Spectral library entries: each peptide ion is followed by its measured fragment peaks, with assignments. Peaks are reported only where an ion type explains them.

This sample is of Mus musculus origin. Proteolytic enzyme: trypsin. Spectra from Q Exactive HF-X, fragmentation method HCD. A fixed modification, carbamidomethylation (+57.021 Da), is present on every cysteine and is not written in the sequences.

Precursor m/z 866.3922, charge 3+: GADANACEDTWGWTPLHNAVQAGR
101.071	30	a2
102.055	12	imm(E)
129.066	32	b2
159.092	39	imm(W)
175.120	17	y1
186.087	14	internal-AN
187.071	16	internal-AD
244.093	85	b3
287.134	27	a4
297.119	13	b4-H2O
301.114	12	internal-DAN
315.130	32	b4
412.146	56	b5-NH3
426.725	14	y8²⁺
429.170	19	b5
431.238	17	y4
483.182	35	b6-NH3
500.208	25	b6
531.795	51	y10²⁺
582.319	33	y11²⁺
601.344	18	y6
703.868	52	y13²⁺
715.386	31	y7
796.908	36	y14²⁺
847.430	38	y15²⁺
852.443	30	y8
904.946	34	y16²⁺
960.457	18	y17-H2O²⁺
969.470	48	y17²⁺
1040.977	18	y18-NH3²⁺
1045.561	14	y10-NH3
1049.483	100	y18²⁺
1062.584	95	y10
1085.003	64	y19²⁺
1142.031	37	y20²⁺
1163.632	36	y11
1177.538	12	y21²⁺
1406.737	16	y13
Match confidence: high